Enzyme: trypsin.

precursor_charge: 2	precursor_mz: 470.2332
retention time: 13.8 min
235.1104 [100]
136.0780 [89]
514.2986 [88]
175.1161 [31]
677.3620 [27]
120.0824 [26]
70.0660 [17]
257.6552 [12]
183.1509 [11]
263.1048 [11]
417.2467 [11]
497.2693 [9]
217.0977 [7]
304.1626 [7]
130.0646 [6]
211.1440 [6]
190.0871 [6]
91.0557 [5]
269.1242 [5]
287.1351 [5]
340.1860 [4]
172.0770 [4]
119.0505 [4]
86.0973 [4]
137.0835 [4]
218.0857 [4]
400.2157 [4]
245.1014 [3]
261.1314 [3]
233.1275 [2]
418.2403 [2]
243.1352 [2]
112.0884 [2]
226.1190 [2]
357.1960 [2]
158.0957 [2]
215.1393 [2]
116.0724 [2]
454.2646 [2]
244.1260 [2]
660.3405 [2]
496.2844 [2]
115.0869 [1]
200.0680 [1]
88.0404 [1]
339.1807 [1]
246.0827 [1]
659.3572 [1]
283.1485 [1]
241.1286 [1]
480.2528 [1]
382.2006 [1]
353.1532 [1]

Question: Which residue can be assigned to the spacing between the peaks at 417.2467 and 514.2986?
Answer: The residue mass of proline (P) is 97.0528, which matches the gap of 97.0519.

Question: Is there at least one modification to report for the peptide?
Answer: No, none to report.

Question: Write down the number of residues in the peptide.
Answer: Number of residues: 7.

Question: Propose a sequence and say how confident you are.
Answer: DFYPLER
Match confidence: confident, 99%

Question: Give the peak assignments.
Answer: imm(P) 70.0660 | imm(L/I) 86.0973 | a1 88.0404 | imm(R-NH3) 112.0884 | imm(F) 120.0824 | imm(Y) 136.0780 | imm(Y) isotope 137.0835 | y1-NH3 158.0957 | y1 175.1161 | internal PL-CO 183.1509 | internal PL 211.1440 | internal LE-CO 215.1393 | a2 235.1104 | internal LE 243.1352 | y4++ 257.6552 | b2 263.1048 | y2-NH3 287.1351 | y2 304.1626 | y5++ 339.1807 | internal PLE 340.1860 | y3-NH3 400.2157 | y3 417.2467 | y4-H2O 496.2844 | y4-NH3 497.2693 | y4 514.2986 | y5-H2O 659.3572 | y5-NH3 660.3405 | y5 677.3620